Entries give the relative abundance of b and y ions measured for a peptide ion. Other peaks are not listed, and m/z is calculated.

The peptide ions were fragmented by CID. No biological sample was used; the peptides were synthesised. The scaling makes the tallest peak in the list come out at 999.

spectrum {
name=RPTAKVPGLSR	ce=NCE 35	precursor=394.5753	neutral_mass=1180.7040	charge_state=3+
m/z (Th)  int  label
254.161  20  b2
262.151  20  y2
265.158  999  y5^2
277.674  10  b5^2
314.692  100  y6^2
327.208  440  b6^2
375.235  50  y3
375.735  60  b7^2
426.246  40  b4
432.257  170  y4
513.309  30  y10^2
529.309  579  y5
554.341  190  b5
628.378  20  y6
653.409  320  b6
}

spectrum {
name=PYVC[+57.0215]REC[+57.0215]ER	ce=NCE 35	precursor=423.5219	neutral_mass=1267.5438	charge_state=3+
m/z (Th)  int  label
175.119  50  y1
261.123  110  b2
338.665  10  b5^2
360.192  20  b3
375.172  20  y5^2
403.187  20  b6^2
455.187  100  y6^2
464.192  20  y3
504.721  999  y7^2
547.723  70  b8^2
586.253  809  y8^2
}

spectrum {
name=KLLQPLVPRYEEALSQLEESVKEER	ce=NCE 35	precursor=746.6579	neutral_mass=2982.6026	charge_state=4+
m/z (Th)  int  label
242.186  20  b2
304.162  90  y2
355.270  20  b3
374.203  20  y6^2
433.204  40  y3
438.725  30  y7^2
483.329  20  b4
503.246  20  y8^2
559.788  30  y9^2
561.299  90  y4
580.382  20  b5
660.367  60  y5
667.333  40  y11^2
669.401  30  b11^2
693.466  20  b6
699.015  20  y17^3
703.397  20  b18^3
723.875  20  y12^2
731.366  100  y18^3
733.922  40  b12^2
759.394  20  y13^2
764.389  30  y19^3
769.440  100  b13^2
775.421  20  b20^3
792.534  30  b7
802.083  30  y20^3
823.915  40  y14^2
825.983  100  b14^2
834.434  999  y21^3
851.143  10  b22^3
869.499  60  b15^2
876.442  100  y7
877.120  220  y22^3
888.437  80  y15^2
889.587  10  b8
894.157  180  b23^3
914.815  529  y23^3
933.528  190  b16^2
937.171  40  b24^3
952.510  609  y24^3
969.968  20  y16^2
990.070  40  b17^2
1005.485  110  y8
1045.688  10  b9
1054.591  80  b18^2
1096.545  40  y18^2
1118.569  60  y9
1146.079  20  y19^2
1162.628  20  b20^2
1202.621  10  y20^2
1212.163  20  b21^2
1251.148  150  y21^2
1333.659  10  y11
}

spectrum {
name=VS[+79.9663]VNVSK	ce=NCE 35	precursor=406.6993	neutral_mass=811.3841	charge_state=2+
m/z (Th)  int  label
147.113  150  y1
224.132  10  y4^2
234.145  589  y2
267.074  410  b2
333.213  150  y3
357.165  549  y6^2
366.142  30  b3
447.256  549  y4
480.185  90  b4
546.325  999  y5
579.254  160  b5
666.286  30  b6
713.323  759  y6
}

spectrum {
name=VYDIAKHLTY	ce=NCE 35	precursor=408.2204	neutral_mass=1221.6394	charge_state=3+
m/z (Th)  int  label
182.081  140  y1
263.139  150  b2
283.129  60  y2
366.706  20  y6^2
378.166  70  b3
396.213  50  y3
414.224  20  b7^2
423.248  150  y7^2
470.766  20  b8^2
480.761  999  y8^2
491.250  50  b4
521.290  270  b9^2
533.272  20  y4
562.287  879  b5
661.367  20  y5
732.404  50  y6
}